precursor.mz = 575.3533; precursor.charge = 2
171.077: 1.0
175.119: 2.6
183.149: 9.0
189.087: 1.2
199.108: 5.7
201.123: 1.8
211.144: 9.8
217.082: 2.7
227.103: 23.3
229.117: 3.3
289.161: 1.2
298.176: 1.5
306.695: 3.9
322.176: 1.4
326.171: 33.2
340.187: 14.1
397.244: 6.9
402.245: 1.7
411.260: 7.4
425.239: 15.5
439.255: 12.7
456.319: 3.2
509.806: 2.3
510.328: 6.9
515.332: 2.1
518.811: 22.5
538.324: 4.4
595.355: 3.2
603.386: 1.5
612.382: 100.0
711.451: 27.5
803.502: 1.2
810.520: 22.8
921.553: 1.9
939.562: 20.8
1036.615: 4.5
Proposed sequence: LPEVVPLLNR (prob. 99%)
Chemical formula: C53H92N14O14
Matched intensity: 95%
Measured neutral mass: 1148.692 Da
Order taken from the database: none
Identified fragments: {"175.119": "y1+", "289.161": "y2+", "402.245": "y3+", "515.332": "y4+", "612.382": "y5+", "306.695": "y5++", "711.451": "y6+", "810.520": "y7+", "939.562": "y8+", "1036.615": "y9+", "518.811": "y9++", "211.144": "b2+", "340.187": "b3+", "439.255": "b4+", "538.324": "b5+", "595.355": "y5-NH3+", "921.553": "y8-H2O+", "509.806": "y9-H2O++", "322.176": "b3-H2O+", "183.149": "a2+", "411.260": "a4+", "510.328": "a5+", "199.108": "PE-CO internal", "201.123": "EV-CO internal", "227.103": "PE internal", "229.117": "EV internal", "326.171": "PEV internal", "425.239": "PEVV internal"}

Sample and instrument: Conditions of this sample: run type: standard. The spectra were recorded with HCD fragmentation. Sample: chemically synthesised peptides.